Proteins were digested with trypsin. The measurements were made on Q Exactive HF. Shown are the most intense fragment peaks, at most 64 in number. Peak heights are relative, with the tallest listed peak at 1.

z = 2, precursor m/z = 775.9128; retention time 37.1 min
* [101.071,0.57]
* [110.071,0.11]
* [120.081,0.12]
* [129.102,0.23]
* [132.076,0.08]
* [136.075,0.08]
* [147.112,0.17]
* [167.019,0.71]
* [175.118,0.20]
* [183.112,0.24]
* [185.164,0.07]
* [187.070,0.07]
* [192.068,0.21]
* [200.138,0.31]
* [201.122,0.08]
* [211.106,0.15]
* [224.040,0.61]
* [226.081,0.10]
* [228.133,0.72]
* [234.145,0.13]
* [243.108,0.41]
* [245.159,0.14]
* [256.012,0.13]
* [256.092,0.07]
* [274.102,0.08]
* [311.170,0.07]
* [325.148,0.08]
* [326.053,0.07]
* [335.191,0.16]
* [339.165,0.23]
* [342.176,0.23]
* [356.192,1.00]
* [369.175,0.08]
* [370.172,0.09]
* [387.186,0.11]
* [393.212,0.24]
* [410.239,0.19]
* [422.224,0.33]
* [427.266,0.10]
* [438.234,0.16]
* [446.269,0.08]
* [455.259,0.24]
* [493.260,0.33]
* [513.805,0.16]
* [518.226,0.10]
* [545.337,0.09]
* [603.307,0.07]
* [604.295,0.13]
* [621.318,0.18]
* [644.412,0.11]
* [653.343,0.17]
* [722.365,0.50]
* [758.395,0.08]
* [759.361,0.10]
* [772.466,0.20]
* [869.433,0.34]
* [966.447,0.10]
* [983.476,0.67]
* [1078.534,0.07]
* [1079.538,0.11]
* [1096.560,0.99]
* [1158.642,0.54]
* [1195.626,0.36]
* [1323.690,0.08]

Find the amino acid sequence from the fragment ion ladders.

The 2+ precursor at m/z 775.9128 corresponds to a neutral mass of 1549.811 Da.

y fragments, read from the C-terminus, starting with one water and one proton (19.018):
y1 147.112: +128.094 = K
y2 234.145: +87.033 = S
y3 335.191: +101.046 = T
y4 422.224: +87.033 = S
y5 493.260: +71.036 = A
y6 621.318: +128.058 = Q
y7 722.365: +101.047 = T
y8 869.433: +147.068 = F
y9 983.476: +114.043 = N
y10 1096.560: +113.084 = L/I
y11 1195.626: +99.066 = V
y12 1323.690: +128.064 = Q
Subtracting the last y ion from MH+: 227.13 = a mass that would fit A + R, or L/I + N, or Q + V

b series from the N-terminal end, starting value H+ (1.007):
b2 228.133: +227.126 = a mass that would fit A + R, or L/I + N, or Q + V
b3 356.192: +128.059 = Q
b4 455.259: +99.067 = V

From these steps alone: (227.126 Da)QVLNFTQASTSK. Leu and Ile weigh the same, so both are written L.

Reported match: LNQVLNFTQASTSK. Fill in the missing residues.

227.126: LN, 227.127 by calculation
Total: 1549.810 Da calculated, 1549.811 Da from the precursor.

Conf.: confident, 99%
Peak assignments:
147.112  y1
234.145  y2
335.191  y3
422.224  y4
493.260  y5
621.318  y6
722.365  y7
869.433  y8
983.476  y9
1096.560  y10
1195.626  y11
1323.690  y12
228.133  b2
356.192  b3
455.259  b4
129.102  y1-H2O
603.307  y6-H2O
604.295  y6-NH3
966.447  y9-NH3
1079.538  y10-NH3
653.343  y12-H2O^2
211.106  b2-NH3
339.165  b3-NH3
438.234  b4-NH3
200.138  a2
427.266  a4
243.108  internal NQ
342.176  internal NQV
101.071  immonium Q
120.081  immonium F